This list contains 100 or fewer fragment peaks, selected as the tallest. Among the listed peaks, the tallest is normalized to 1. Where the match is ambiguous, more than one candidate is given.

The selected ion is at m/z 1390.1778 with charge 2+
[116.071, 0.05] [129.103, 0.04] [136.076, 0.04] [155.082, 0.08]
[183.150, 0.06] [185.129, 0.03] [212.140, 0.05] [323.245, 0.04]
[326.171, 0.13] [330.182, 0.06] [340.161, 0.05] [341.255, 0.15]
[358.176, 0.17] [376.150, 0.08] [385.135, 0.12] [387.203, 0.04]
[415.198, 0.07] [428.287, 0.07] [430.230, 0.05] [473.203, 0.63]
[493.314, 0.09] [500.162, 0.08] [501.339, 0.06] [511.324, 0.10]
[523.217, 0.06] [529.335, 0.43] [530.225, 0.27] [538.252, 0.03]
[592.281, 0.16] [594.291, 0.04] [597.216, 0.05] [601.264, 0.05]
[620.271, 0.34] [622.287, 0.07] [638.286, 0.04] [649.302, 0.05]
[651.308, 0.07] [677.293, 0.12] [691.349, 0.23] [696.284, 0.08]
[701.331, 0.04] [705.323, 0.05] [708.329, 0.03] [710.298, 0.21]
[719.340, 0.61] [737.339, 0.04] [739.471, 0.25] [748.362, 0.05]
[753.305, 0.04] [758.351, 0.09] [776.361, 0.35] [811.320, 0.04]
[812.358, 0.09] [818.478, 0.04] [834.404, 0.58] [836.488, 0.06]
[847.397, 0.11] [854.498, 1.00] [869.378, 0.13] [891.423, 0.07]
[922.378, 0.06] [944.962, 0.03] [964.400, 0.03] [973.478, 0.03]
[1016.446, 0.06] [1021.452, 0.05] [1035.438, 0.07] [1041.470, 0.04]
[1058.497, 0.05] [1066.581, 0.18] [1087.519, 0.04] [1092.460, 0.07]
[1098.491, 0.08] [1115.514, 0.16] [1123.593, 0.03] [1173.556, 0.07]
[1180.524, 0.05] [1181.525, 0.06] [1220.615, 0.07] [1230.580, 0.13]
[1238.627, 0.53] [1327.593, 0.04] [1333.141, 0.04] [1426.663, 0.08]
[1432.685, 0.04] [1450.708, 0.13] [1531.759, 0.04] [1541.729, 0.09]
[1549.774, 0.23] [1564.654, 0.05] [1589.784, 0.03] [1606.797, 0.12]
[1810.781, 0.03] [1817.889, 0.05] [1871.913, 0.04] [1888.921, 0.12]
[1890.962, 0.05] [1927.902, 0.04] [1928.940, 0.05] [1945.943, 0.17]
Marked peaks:
mz,ion
116.071,y1
136.076,Y immonium
155.082,GP internal
323.245,b3-H2O
326.171,PID internal
340.161,GPNA internal
341.255,b3
358.176,PPY internal
376.150,PYD internal
385.135,DPDG internal
415.198,GPPY internal
428.287,b4
473.203,PPYD internal
501.339,a5
511.324,b5-H2O
523.217,PYDF internal
529.335,b5
538.252,PIDPD internal
597.216,PDGDPD internal
620.271,PPYDF internal
622.287,y5-H2O
719.340,y6-H2O
739.471,b7
834.404,y7
836.488,b8-H2O
854.498,b8
891.423,y8
944.962,b19 2+
973.478,b20 2+
1058.497,y10-H2O
1066.581,b10
1123.593,b11
1173.556,y11
1220.615,b12-H2O
1230.580,y12
1238.627,b12
1426.663,y14-H2O
1432.685,b14-H2O
1450.708,b14
1531.759,b15-H2O
1541.729,y15
1549.774,b15
1589.784,b16-NH3
1606.797,b16
1810.781,y18-H2O
1817.889,b18
1871.913,b19-NH3
1888.921,b19
1928.940,b20-NH3
1945.943,b20
Match: KLVSTPIDPDGDPDVGPNAGPPYDFVP
Match confidence: 0.99
Modified residues: none | Monoisotopic mass: 2778.3388 Da | Error: +0.8 ppm | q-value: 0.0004 | Source protein: Uncharacterized protein LOC116294985 (LOC116294985, A0A6P8I0Y9) | Protein positions: 1069-1095 | Residues whose order the peaks leave open: K1-V3, P6-I7, P9-D10, P13-D14, P17-N18, P21-V26

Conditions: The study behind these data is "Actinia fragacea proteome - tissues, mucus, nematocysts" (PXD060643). The sample was sourced from Actinia fragacea. Recorded for this sample: extract: SDT buffer protein extract, trypsin digest. Proteins were subjected to digestion with trypsin. Setup: Q Exactive HF, HCD.